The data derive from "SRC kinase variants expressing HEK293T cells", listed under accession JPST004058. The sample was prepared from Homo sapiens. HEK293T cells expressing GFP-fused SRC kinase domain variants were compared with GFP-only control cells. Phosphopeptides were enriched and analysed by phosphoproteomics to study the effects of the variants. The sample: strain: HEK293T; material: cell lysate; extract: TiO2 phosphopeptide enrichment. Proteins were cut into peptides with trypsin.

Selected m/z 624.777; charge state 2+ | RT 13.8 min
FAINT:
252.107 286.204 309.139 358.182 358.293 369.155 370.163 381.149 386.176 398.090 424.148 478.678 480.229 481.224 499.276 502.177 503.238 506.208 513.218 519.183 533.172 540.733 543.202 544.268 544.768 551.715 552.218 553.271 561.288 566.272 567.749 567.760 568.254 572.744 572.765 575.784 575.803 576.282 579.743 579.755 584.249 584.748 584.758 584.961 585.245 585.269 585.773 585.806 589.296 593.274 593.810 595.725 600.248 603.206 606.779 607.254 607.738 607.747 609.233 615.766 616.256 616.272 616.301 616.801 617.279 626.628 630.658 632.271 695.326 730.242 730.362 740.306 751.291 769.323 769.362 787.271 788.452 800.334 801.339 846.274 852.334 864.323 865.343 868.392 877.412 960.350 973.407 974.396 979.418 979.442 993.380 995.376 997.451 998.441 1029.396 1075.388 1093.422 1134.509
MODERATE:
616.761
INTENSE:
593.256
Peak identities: 519.183 -> y3+ +Y(+79.97)EK, 632.271 -> y4+ +I, 769.323 -> y5+ +H, 868.392 -> y6+ +V, 997.451 -> y7+ +E, 1134.509 -> y8+ +H, 567.749 -> y8++, 252.107 -> b2+ +NH, 381.149 -> b3+ +E, 480.229 -> b4+ +V, 617.279 -> b5+ +H, 309.139 -> b5++, 730.362 -> b6+ +I, 973.407 -> b7+ +Y(+79.97), 551.715 -> b8++ +E, 979.418 -> y7-H2O+, 600.248 -> b5-NH3+, 478.678 -> b7-NH3++, 543.202 -> b8-NH3++, 575.784 -> precursor-H3PO4++, 615.766 -> precursor-H2O++, 616.256 -> precursor-NH3++, 503.238 -> int. HEVH, 552.218 -> b8++ isotope, 576.282 -> precursor-H3PO4++ isotope, 616.272 -> precursor-H2O++ isotope, 616.761 -> precursor-NH3++ isotope
Suggested sequence: NHEVHIY(+79.97)EK (prob. 99%)
Mods: phosphorylation on Y7
Intensity explained: 30%
Bond coverage: 8 of 8
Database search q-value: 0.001